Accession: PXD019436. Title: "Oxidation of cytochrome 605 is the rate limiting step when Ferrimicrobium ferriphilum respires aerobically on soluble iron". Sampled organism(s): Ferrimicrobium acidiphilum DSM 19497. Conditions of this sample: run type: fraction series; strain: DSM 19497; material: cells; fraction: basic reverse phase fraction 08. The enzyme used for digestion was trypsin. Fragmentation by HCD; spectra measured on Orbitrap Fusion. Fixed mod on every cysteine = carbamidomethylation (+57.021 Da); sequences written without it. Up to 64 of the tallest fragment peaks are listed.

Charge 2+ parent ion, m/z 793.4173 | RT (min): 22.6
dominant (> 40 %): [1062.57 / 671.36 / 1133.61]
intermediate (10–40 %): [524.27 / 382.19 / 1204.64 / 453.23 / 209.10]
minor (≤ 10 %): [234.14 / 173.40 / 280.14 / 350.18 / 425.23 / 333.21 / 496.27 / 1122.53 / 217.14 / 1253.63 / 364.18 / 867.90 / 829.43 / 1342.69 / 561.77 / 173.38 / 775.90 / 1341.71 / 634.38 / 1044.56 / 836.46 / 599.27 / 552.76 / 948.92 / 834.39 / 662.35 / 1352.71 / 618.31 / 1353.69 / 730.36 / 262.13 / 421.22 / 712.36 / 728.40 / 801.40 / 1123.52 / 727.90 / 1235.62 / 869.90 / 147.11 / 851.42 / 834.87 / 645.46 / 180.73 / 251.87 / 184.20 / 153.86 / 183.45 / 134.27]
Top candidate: MIHAAPETTSTIVSK
How sure: confident, 99%
Lower-ranked matches: nothing close
Modified residues: none; Mass error: +1.2 ppm; Protein: FeS cluster assembly protein SufB (sufB, A0A0D8FY05); Location: 332-346; Organism: Ferrimicrobium acidiphilum; Stretches of unproven order: P6-E7, S10-I12
Annotation: {"1062.57": "y10", "671.36": "y13^2+", "1133.61": "y11", "524.27": "b5", "382.19": "b3", "1204.64": "y12", "453.23": "b4", "209.10": "internal HA", "234.14": "y2", "280.14": "internal HAA", "425.23": "a4", "333.21": "y3", "1122.53": "b11-18", "217.14": "a2", "1253.63": "b12", "364.18": "b3-18", "561.77": "b11-18^2+", "1341.71": "y13", "634.38": "y6", "1044.56": "y10-18", "836.46": "y8", "662.35": "y13-18^2+", "618.31": "b12-18^2+", "728.40": "y14^2+ M+1", "727.90": "y14^2+", "1235.62": "b12-18", "147.11": "y1"}